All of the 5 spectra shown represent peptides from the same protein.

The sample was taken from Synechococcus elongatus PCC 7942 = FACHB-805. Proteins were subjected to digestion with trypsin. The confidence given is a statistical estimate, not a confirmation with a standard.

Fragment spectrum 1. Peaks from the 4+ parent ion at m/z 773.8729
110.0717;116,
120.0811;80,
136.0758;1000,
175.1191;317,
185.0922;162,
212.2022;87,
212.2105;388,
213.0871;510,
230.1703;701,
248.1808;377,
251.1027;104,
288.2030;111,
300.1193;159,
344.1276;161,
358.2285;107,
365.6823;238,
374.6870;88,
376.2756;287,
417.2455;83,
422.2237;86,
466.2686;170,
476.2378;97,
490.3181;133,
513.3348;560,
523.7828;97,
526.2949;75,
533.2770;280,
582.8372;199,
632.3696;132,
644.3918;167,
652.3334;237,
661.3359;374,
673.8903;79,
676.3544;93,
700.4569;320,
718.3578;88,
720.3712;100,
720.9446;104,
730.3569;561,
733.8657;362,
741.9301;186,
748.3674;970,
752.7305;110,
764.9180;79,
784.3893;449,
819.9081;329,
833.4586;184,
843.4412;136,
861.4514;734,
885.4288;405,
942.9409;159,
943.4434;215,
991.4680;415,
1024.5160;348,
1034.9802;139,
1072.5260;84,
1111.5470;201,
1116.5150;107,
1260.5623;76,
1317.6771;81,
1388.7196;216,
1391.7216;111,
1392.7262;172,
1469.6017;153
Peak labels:
immonium H 110.0717
immonium F 120.0811
immonium Y 136.0758
internal SP 185.0922
internal PD 213.0871
cleaved tag 230.1703
internal YS 251.1027
internal SPD 300.1193
internal PDM 344.1276
y1 376.2756
y5^2+ 466.2686
y2 513.3348
y6^2+ 523.7828
b3 533.2770
y9^2+ 652.3334
b4 661.3359
a5 720.3712
b5-18 730.3569
y10^2+ 733.8657
b5 748.3674
y11^2+ 784.3893
y12^2+ 819.9081
a6 833.4586
b6-18 843.4412
b6 861.4514
y13^2+ 885.4288
y14^2+ 942.9409
y14^2+ M+1 943.4434
y15^2+ 991.4680
b7 1024.5160
y16^2+ 1034.9802
b8 1111.5470
y17^2+ 1116.5150
Best candidate: (+229.16)-SSEQSLYSPDMATYGAEDRFDHK(+229.16)
ID confidence: 99%
Next best: none found

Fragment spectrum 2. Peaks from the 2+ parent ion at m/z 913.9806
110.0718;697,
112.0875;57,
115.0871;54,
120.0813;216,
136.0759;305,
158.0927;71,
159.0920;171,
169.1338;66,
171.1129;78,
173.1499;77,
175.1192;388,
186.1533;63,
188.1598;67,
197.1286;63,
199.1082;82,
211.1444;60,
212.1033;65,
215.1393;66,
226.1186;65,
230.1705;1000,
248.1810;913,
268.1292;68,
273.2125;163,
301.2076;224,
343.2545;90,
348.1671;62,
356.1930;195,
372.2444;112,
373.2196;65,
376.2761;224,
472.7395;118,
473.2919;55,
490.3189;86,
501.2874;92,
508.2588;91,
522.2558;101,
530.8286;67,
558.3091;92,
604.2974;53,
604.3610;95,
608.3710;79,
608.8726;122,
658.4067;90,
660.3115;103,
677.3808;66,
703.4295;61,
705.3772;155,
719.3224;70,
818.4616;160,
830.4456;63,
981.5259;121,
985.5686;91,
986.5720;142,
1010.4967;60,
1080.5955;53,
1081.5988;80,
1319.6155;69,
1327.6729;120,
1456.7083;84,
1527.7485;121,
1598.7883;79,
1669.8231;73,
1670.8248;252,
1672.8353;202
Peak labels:
immonium R-17 112.0875
immonium F 120.0813
immonium Y 136.0759
y1-17 158.0927
immonium W 159.0920
y1 175.1192
cleaved tag 230.1705
a1 273.2125
b1 301.2076
y3-17 356.1930
b2 372.2444
y3 373.2196
a3 473.2919
b3 501.2874
b4 558.3091
a5 677.3808
b5 705.3772
b6 818.4616
b7 981.5259
b8 1080.5955
Best candidate: (+229.16)-AAEGFIYVWGMPTR
ID confidence: 99%
Next best: none found

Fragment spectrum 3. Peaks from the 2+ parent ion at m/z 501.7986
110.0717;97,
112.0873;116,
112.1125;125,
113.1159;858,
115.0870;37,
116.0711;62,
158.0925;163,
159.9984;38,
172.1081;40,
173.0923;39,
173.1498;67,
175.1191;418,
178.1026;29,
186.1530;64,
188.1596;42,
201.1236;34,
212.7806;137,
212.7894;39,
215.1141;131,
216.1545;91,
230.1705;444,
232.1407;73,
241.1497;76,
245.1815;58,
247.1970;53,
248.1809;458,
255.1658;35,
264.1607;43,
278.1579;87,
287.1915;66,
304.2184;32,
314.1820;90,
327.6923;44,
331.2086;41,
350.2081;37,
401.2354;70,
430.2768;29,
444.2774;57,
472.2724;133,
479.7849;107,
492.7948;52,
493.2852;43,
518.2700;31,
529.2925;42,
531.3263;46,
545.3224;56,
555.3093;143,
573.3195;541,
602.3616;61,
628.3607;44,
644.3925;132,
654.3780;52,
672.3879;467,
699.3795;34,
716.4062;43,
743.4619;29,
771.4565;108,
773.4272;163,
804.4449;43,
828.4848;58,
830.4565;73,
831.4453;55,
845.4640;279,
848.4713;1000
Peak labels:
immonium R-17 112.0873
y1-17 158.0925
y1 175.1191
y2-17 215.1141
cleaved tag 230.1705
y2 232.1407
b1 287.1915
y3-17 314.1820
y3 331.2086
b2 401.2354
y4 430.2768
a3 444.2774
b3 472.2724
precursor-18^2+ 492.7948
precursor-17^2+ 493.2852
y5 531.3263
a4 545.3224
b4-18 555.3093
b4 573.3195
y6 602.3616
a5 644.3925
b5-18 654.3780
b5 672.3879
y7-17 699.3795
y7 716.4062
a6 743.4619
b6 771.4565
b7 828.4848
Best candidate: (+229.16)-GNATVVGR
ID confidence: 99%
Next best: none found

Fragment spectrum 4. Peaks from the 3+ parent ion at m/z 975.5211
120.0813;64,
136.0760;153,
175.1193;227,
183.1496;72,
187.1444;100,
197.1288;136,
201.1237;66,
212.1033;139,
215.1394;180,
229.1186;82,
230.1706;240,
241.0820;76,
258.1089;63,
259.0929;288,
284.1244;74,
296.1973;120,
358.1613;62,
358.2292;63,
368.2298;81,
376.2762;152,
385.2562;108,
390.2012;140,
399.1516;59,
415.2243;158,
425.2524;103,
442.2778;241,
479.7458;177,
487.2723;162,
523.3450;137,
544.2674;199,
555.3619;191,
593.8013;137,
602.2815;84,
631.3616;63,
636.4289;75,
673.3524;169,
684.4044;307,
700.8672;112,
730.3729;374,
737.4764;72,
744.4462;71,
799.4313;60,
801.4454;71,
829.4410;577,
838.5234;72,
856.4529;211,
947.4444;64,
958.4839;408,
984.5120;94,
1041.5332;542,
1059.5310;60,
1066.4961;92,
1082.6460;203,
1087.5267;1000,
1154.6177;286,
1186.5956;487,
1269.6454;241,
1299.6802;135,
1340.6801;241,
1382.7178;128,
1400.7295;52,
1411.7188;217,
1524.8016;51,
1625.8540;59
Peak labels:
y1 175.1193
internal IT-28 187.1444
internal IT-18 197.1288
internal VE-28 201.1237
internal IT 215.1394
internal VE 229.1186
cleaved tag 230.1706
internal EE-18 241.0820
internal AAD 258.1089
internal EE 259.0929
internal VEE 358.1613
b1 358.2292
y3-17 368.2298
y3 385.2562
y4-17 425.2524
y4 442.2778
b2 487.2723
y5 555.3619
b3 673.3524
y6 684.4044
b4 730.3729
y7 799.4313
a5 801.4454
b5 829.4410
y8 856.4529
b6 958.4839
y9 984.5120
y10 1041.5332
a7 1059.5310
b7 1087.5267
y11 1154.6177
b8 1186.5956
y12 1269.6454
b9 1299.6802
y13 1340.6801
b10-18 1382.7178
b10 1400.7295
y14 1411.7188
y15 1524.8016
y16 1625.8540
Best candidate: (+229.16)-QEWGVEEVITLAADLGQGDELGPIR
ID confidence: 90%
Next best: none found

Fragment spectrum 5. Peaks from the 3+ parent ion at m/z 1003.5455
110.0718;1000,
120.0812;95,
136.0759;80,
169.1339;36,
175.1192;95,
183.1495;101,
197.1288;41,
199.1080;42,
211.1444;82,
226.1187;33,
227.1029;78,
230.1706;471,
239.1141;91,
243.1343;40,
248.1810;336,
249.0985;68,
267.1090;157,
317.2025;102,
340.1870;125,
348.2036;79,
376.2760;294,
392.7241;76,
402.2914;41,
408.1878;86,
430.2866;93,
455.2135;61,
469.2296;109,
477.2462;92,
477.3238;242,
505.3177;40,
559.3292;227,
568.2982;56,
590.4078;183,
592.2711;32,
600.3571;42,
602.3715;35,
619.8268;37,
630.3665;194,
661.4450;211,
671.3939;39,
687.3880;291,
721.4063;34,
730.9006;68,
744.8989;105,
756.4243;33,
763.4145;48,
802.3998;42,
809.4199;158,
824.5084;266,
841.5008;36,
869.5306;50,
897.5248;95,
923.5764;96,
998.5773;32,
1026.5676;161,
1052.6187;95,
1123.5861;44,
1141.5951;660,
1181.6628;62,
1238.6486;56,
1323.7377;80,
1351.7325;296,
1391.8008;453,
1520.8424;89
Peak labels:
immonium H 110.0718
immonium Y 136.0759
internal PL-28 183.1495
internal EP-28 199.1080
internal PL 211.1444
internal AGP 226.1187
internal EP 227.1029
cleaved tag 230.1706
internal HE-28 239.1141
internal IE 243.1343
internal HE-18 249.0985
internal HE 267.1090
b1 317.2025
internal PLE 340.1870
internal PLH 348.2036
y1 376.2760
a2 402.2914
b2 430.2866
internal PLED 455.2135
internal EPLE 469.2296
internal PLHE 477.2462
y2 477.3238
b3 559.3292
internal PLEEV 568.2982
y3 590.4078
a4 602.3715
b4 630.3665
y4 661.4450
b5 687.3880
b12^2+ 744.8989
b13^2+ 809.4199
y5 824.5084
a7 869.5306
b7 897.5248
y6 923.5764
a8 998.5773
b8 1026.5676
y7 1052.6187
b9-18 1123.5861
b9 1141.5951
y8 1181.6628
b10 1238.6486
a11 1323.7377
b11 1351.7325
y10 1391.8008
y11 1520.8424
Best candidate: (+229.16)-SIEAGPLEDPLHEPLEEVYALTK(+229.16)
ID confidence: 99%
Next best: none found

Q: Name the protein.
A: Argininosuccinate synthase (argG, Q31SC8).

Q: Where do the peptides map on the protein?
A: QEWGVEEVITLAADLGQGDELGPIR (26-50), SIEAGPLEDPLHEPLEEVYALTK (186-208), GNATVVGR (348-355), SSEQSLYSPDMATYGAEDRFDHK (356-378), AAEGFIYVWGMPTR (379-392).

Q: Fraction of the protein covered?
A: Coverage = 93/400 residues = 23%.